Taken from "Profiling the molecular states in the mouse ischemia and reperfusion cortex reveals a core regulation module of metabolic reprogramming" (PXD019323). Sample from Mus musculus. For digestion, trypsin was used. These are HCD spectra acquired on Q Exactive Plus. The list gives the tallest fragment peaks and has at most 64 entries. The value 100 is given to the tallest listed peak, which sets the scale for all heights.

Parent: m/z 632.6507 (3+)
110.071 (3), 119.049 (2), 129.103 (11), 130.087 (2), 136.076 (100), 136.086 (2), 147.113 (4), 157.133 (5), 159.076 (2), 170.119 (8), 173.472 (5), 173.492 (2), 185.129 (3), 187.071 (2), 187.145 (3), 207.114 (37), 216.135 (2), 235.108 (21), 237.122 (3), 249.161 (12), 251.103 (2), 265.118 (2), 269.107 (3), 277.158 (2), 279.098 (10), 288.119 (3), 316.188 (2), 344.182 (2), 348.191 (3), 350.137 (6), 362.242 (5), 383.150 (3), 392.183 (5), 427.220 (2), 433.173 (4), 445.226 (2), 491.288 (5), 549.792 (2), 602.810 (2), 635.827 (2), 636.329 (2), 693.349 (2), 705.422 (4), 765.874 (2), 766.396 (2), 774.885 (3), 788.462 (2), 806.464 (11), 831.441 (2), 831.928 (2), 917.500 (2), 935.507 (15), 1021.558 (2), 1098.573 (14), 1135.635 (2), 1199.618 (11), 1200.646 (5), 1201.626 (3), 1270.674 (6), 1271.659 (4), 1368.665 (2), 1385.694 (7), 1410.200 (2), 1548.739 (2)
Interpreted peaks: 147.113 -> y1 +K; 362.242 -> y3 +SK; 491.288 -> y4 +E; 705.422 -> y5 +K(hib); 806.464 -> y6 +T; 935.507 -> y7 +E; 1098.573 -> y8 +Y; 549.792 -> y8^2; 1199.618 -> y9 +T; 1270.674 -> y10 +A; 635.827 -> y10^2; 1385.694 -> y11 +D; 693.349 -> y11^2; 1548.739 -> y12 +Y; 774.885 -> y12^2; 235.108 -> b2 +YA; 348.191 -> b3 +L; 129.103 -> y1-H2O; 130.087 -> y1-NH3; 788.462 -> y6-H2O; 917.500 -> y7-H2O; 1368.665 -> y11-NH3; 765.874 -> y12-H2O^2; 207.114 -> a2; 157.133 -> int(AL-CO); 159.076 -> int(DA-CO); 185.129 -> int(AL); 187.071 -> int(DA); 216.135 -> int(SK); 237.122 -> int(TY-CO); 249.161 -> int(LY-CO); 251.103 -> int(YD-CO); 265.118 -> int(TY); 277.158 -> int(LY); 279.098 -> int(YD); 288.119 -> int(DAT); 316.188 -> int(TK(hib)); 344.182 -> int(K(hib)E); 350.137 -> int(YDA); 392.183 -> int(LYD); 136.076 -> imm. Y; 636.329 -> y10^2 isotope
Putative peptide: YALYDATYETK(hib)ESKK
Reliability: good, 90%
Molecular formula: C86H130N18O30 | Calculated monoisotopic mass: 1894.9200 Da | Precursor mass error: +5.4 ppm | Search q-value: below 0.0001 | Stretches of unproven order: Y1-A2, S13-K14